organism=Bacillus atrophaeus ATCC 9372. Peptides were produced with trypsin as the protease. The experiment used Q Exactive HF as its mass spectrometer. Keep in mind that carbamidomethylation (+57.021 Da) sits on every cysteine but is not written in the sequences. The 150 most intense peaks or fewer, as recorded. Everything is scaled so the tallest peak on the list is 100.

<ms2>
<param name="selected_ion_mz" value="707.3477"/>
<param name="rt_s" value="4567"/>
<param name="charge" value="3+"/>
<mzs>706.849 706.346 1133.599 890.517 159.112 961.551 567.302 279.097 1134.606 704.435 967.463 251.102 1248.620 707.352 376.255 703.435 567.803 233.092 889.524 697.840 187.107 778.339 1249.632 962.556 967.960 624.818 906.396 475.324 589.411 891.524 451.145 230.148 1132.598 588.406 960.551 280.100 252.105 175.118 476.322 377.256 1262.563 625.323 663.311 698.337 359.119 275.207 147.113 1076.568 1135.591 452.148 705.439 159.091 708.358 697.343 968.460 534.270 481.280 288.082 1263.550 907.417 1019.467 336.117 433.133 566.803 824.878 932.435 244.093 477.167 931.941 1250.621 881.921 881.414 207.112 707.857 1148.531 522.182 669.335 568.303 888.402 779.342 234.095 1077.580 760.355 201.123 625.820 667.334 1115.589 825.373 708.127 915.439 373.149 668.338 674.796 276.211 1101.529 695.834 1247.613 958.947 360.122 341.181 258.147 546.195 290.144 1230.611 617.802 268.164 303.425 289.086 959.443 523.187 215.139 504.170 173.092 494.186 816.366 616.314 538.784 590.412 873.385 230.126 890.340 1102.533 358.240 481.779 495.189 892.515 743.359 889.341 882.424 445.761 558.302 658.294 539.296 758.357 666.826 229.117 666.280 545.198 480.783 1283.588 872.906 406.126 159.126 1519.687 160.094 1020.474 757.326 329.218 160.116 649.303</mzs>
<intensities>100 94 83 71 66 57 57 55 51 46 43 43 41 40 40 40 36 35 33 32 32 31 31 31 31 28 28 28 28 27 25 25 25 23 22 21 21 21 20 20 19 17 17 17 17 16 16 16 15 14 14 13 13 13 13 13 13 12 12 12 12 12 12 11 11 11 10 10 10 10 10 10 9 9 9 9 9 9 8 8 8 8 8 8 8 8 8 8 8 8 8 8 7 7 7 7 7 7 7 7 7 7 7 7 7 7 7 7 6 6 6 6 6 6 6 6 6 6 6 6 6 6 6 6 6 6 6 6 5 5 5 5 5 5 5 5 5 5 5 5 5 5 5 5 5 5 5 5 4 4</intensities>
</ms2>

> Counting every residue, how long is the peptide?
Residue count: 18.

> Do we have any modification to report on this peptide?
None to report.

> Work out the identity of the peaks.
175.12: y1 +R
290.14: y2 +D
534.27: y4 +MI
663.31: y5 +E
778.34: y6 +D
906.40: y7 +Q
1019.47: y8 +L
1148.53: y9 +E
1262.56: y10 +N
695.83: y11^2+ +K
1519.69: y12 +E
760.36: y12^2+
824.88: y13^2+ +E
881.41: y14^2+ +L
931.94: y15^2+ +T
967.46: y16^2+ +A
187.11: b2 +SV
258.15: b3 +A
1101.53: b10
816.37: y13-NH3^2+
872.91: y14-NH3^2+
958.95: y16-NH3^2+
341.18: b4-H2O
907.42: b16-NH3^2+
159.11: a2
230.15: a3
160.12: a2 13C
779.34: y6 13C
825.37: y13^2+ 13C
881.92: y14^2+ 13C
882.42: y14^2+ 13C2
932.44: y15^2+ 13C
959.44: y16-NH3^2+ 13C
967.96: y16^2+ 13C
968.46: y16^2+ 13C2
1020.47: y8 13C
1102.53: b10 13C

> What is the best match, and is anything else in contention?
SVATLEEKNELQDEMIDR
Probability correct: 99%
Apparently also in the isolation window: YDGDAWDIVTKK, charge 2, m/z 705.85; its peaks: y1 147.11, y2 275.21, b2 279.10, b3 336.12, y3 376.26, b4 451.15, y4 475.32, b5 522.18, y5 588.41, y6 703.44, y8 960.55, y10 1132.60